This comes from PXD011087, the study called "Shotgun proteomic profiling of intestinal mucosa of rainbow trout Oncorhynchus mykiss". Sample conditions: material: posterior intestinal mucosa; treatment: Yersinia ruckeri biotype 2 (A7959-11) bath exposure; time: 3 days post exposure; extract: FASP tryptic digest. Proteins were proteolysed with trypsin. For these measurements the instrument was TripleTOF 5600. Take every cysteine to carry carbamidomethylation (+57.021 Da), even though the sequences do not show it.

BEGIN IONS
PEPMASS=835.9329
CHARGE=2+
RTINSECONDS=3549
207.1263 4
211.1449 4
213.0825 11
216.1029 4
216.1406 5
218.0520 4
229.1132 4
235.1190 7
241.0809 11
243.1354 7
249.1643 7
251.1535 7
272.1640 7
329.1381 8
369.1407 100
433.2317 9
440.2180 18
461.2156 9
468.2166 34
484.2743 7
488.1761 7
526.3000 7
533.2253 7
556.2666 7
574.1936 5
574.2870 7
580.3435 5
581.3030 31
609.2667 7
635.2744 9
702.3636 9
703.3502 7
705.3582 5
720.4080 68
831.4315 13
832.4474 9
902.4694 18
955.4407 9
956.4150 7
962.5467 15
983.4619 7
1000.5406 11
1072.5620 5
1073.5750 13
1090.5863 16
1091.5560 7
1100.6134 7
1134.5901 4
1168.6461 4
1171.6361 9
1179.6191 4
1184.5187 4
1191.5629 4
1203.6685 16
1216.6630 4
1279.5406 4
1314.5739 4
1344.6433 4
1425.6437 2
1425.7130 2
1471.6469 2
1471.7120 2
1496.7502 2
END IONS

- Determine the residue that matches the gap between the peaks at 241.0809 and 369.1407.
  Observed difference: 128.0598. Matching residue: glutamine (Q). Residue mass: 128.0586.

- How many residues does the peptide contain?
  Length: 14 residues.

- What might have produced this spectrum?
  - (pyro)-QEQVLQLEPPHELK	0.90

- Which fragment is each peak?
  m/z 207.13: internal PH-CO
m/z 235.12: internal PH
m/z 241.08: b2
m/z 243.14: internal LE
m/z 369.14: b3
m/z 440.22: a4
m/z 461.22: internal EPPH
m/z 468.22: b4
m/z 484.27: internal LQLE
m/z 526.30: y4
m/z 581.30: b5
m/z 720.41: y6
m/z 831.43: y7-H2O
m/z 962.55: y8
m/z 1072.56: y9-H2O
m/z 1073.58: y9-NH3
m/z 1090.59: y9
m/z 1203.67: y10

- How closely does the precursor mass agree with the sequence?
  The calculated m/z comes out at 835.9410, for an error of -9.7 ppm.

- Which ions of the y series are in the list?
  y4, y6, y8, y9 and y10.

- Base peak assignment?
  You are looking at b3 at m/z 369.1407, which corresponds to the first 3 residues (QEQ), charge 1+.

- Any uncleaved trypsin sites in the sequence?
  It has none.